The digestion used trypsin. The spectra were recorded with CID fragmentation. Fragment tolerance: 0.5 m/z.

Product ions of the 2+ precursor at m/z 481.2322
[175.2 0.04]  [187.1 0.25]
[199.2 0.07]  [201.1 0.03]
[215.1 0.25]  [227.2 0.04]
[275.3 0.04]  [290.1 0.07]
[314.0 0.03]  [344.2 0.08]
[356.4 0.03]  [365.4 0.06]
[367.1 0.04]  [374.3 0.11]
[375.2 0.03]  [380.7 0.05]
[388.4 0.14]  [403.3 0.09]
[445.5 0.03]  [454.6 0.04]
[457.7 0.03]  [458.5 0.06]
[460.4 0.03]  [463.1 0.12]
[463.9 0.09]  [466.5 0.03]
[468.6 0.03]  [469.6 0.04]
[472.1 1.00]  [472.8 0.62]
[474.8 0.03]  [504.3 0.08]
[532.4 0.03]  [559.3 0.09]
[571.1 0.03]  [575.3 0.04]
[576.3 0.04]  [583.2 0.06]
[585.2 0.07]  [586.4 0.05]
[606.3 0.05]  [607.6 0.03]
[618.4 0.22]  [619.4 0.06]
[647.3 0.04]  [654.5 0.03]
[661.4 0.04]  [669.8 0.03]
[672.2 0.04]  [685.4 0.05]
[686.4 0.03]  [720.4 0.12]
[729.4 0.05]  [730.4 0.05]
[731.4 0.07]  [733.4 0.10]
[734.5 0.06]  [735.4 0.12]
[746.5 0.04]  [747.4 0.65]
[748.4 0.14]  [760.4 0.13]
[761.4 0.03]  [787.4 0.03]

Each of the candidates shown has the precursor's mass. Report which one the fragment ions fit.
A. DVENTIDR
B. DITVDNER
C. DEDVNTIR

A.

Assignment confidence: 0.99
Fragment matches: parent-H2O 2+ 472.1, y6 747.4, b2 215.1, a2 187.1, y5 618.4, y6 isotope 748.4, y6 2+ 374.3, y3 403.3, b5 559.3, y4 504.3, b3 344.2, y2 290.1, y5 isotope 619.4, y6-NH3 730.4, y6-H2O 729.4, y1 175.2, b7 787.4